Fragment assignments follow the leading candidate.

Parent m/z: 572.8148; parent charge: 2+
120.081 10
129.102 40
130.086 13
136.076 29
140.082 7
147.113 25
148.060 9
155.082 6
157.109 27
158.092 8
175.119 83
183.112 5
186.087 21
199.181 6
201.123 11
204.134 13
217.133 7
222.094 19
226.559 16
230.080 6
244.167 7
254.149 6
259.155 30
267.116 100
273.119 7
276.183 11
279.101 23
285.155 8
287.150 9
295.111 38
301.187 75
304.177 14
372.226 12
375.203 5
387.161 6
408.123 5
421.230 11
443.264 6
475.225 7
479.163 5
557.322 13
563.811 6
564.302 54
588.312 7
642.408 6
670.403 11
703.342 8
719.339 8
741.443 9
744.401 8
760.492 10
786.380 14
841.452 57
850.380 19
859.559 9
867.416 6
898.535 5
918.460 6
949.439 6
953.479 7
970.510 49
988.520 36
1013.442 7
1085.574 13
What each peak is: 175.119 -> y1 | 841.452 -> y8 | 564.302 -> parent-NH3²⁺ | 970.510 -> b9 | 988.520 -> y9 | 157.109 -> y1-H2O | 304.177 -> b2 | 557.322 -> b5 | 276.183 -> a2 | 421.230 -> y8²⁺ | 670.403 -> b6 | 120.081 -> immonium F | 741.443 -> b7 | 287.150 -> b2-NH3 | 744.401 -> y7 | 158.092 -> y1-NH3 | 953.479 -> b9-NH3 | 475.225 -> y4 | 588.312 -> y5 | 273.119 -> y2-NH3 | 254.149 -> PGV internal | 642.408 -> a6 | 563.811 -> parent-H2O²⁺ | 387.161 -> y3-NH3
Peptide matches:
1. RFPGVLANDR	0.99
Mods: none | Theoretical neutral mass: 1143.6149 Da | Explained intensity: 41% | Backbone bonds with an ion: 7 of 9 | Source protein: ATPase component of uncharacterized ABC-type transporter (Ferpe_0005, H9U9H5) | Residues: 32-41 | Observed mass: 1143.615 Da | Residues whose order the peaks leave open: G4-V5, N8-D9
Probably mixed in: MYMEM[Oxidation]AAPGK (2+, m/z 572.74): 147.113 -> y1 | 204.134 -> y2 | 295.111 -> b2 | 301.187 -> y3 | 372.226 -> y4 | 443.264 -> y5 | 719.339 -> y7 | 850.380 -> y8 | 1013.442 -> y9

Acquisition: Taxonomy: Fervidobacterium pennivorans DSM 9078. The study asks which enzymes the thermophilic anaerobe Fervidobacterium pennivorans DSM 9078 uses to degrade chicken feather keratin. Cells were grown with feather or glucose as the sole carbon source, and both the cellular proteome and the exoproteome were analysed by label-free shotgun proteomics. Sample conditions: strain: DSM 9078; genome: CP003260. The digesting enzyme was trypsin. The instrument in this experiment was Orbitrap Exploris 480.